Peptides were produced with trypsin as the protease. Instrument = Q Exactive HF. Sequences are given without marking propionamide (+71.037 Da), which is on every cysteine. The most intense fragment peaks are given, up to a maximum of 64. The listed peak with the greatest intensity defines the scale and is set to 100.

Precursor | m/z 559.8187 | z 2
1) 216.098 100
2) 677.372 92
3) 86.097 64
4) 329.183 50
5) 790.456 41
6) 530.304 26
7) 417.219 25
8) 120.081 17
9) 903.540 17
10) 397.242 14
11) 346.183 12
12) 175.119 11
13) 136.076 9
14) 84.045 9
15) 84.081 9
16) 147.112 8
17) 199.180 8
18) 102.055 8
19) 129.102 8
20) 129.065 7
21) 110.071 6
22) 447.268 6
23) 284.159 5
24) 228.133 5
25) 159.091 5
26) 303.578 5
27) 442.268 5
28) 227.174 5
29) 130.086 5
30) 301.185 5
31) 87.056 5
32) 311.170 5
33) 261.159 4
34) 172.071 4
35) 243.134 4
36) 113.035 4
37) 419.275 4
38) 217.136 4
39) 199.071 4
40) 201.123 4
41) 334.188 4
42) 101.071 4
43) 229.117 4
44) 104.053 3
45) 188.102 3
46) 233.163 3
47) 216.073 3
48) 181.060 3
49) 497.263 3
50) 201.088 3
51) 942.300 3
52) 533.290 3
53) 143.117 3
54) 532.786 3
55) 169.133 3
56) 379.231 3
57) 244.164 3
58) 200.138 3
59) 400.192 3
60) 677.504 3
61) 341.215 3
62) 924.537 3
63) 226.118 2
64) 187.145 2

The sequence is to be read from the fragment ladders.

Converting the precursor at m/z 559.8187 (2+) to neutral mass gives 1117.623 Da.

y fragments, read from the C-terminus, starting with one water and one proton (19.018):
y1 175.119: +156.101 = R
y3 346.183: +171.064 = perhaps G + N (order unknown)
y4 417.219: +71.036 = A
y5 530.304: +113.085 = L/I
y6 677.372: +147.068 = F
y7 790.456: +113.084 = L/I
y8 903.540: +113.084 = L/I
The last y ion falls 215.09 short of MH+, which corresponds to perhaps N + T, or Q + S (order unknown)

The b ladder begins at 1.007 (a proton) and is read from the N-terminus:
b2 216.098: +215.091 = perhaps N + T, or Q + S (order unknown)
b3 329.183: +113.085 = L/I
b4 442.268: +113.085 = L/I

These steps get as far as [215.091 Da]LLFLA[171.064 Da]R, leaving the gaps open. Mass does not tell L from I, so L stands for either.

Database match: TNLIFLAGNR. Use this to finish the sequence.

- TN: calculated 215.091, observed 215.091
- GN: calculated 171.064, observed 171.064
Total: 1117.624 Da calculated, 1117.623 Da from the precursor.

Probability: 99%
Labelled peaks: 175.12 (y1), 346.18 (y3), 417.22 (y4), 530.30 (y5), 677.37 (y6), 790.46 (y7), 903.54 (y8), 216.10 (b2), 329.18 (b3), 442.27 (b4), 400.19 (y4-NH3), 199.07 (b2-NH3), 311.17 (b3-H2O), 188.10 (a2), 301.19 (a3), 101.07 (AG-CO internal), 129.07 (AG internal), 172.07 (GN internal), 199.18 (LI-CO internal), 200.14 (NL-CO internal), 227.17 (LI internal), 228.13 (NL internal), 233.16 (IF-CO internal), 261.16 (IF internal), 341.22 (NLI internal), 86.10 (imm L/I), 87.06 (imm N), 120.08 (imm F)